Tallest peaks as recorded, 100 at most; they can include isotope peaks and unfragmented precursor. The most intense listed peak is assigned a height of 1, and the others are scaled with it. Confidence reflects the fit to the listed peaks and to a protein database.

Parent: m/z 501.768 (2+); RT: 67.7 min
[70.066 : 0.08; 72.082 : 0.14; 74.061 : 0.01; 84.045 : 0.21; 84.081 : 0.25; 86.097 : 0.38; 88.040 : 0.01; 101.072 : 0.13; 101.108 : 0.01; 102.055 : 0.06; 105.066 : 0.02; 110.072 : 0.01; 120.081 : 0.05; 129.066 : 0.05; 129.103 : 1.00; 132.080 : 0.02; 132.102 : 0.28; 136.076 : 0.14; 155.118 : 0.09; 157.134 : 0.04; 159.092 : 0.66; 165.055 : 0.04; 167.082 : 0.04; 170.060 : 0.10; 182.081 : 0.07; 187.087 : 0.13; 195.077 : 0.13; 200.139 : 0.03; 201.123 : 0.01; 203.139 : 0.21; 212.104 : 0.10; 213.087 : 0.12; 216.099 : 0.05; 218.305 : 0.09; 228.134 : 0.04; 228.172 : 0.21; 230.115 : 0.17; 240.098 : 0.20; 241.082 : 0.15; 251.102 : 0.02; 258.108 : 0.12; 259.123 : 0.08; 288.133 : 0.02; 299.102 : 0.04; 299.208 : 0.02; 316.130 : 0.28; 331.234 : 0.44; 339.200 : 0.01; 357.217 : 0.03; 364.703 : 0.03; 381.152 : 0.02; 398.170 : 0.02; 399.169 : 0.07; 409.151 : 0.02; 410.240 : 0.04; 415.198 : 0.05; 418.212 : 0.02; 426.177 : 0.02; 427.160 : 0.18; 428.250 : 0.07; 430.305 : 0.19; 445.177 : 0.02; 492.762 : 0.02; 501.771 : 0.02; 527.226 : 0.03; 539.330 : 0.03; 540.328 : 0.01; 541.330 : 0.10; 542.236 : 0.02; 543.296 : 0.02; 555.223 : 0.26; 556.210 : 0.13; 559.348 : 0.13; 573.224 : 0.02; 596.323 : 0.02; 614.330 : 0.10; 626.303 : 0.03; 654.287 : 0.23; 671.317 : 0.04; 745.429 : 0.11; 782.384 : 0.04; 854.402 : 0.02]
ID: QEWEVKAL (confident, 99%)
Mods: none
Theoretical neutral mass: 1001.5182 Da
Explained intensity: 65%
Backbone bonds with an ion: 6 of 7
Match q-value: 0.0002
Protein: WD repeat-containing protein 46 (WDR46, O15213)
Species: Homo sapiens
Precursor neutral mass: 1001.521 Da
Residues the ladder does not order: Q1-E2
Annotation:
- immonium V, 72.082
- immonium E-H2O, 84.045
- immonium K-NH3, 84.081
- immonium L/I, 86.097
- a1, 101.072
- immonium K, 101.108
- immonium E, 102.055
- y1, 132.102
- immonium W, 159.092
- int. KA, 200.139
- y2, 203.139
- int. VK, 228.172
- a2, 230.115
- b2-H2O, 240.098
- b2-NH3, 241.082
- b2, 258.108
- int. EW-CO, 288.133
- int. VKA, 299.208
- int. EW, 316.130
- y3, 331.234
- int. EVK-H2O, 339.200
- int. EVK, 357.217
- y6-NH3++, 364.703
- int. WEV, 415.198
- b3-H2O, 426.177
- b3-NH3, 427.160
- int. EVKA, 428.250
- y4, 430.305
- precursor-H2O++, 492.762
- precursor++, 501.771
- y5-H2O, 541.330
- int. WEVK, 543.296
- b4-H2O, 555.223
- b4-NH3, 556.210
- y5, 559.348
- b4, 573.224
- b5-H2O, 654.287
- y6, 745.429
- b6-H2O, 782.384
- b7-NH3, 854.402

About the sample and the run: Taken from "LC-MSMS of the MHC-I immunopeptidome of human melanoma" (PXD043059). Organism: Homo sapiens. Tissue or cell lysis in CHAPS buffer, MHC I immunoprecipitation with W6/32 antibody beads, acid elution, C18 stage-tip peptide isolation; nanoLC-MS/MS on Orbitrap (Q Exactive HF / HF-X), positive mode, data-dependent acquisition. Sample conditions: extract: MHC class I immunoprecipitated peptides. The spectra come from peptides that were not subjected to protease digestion.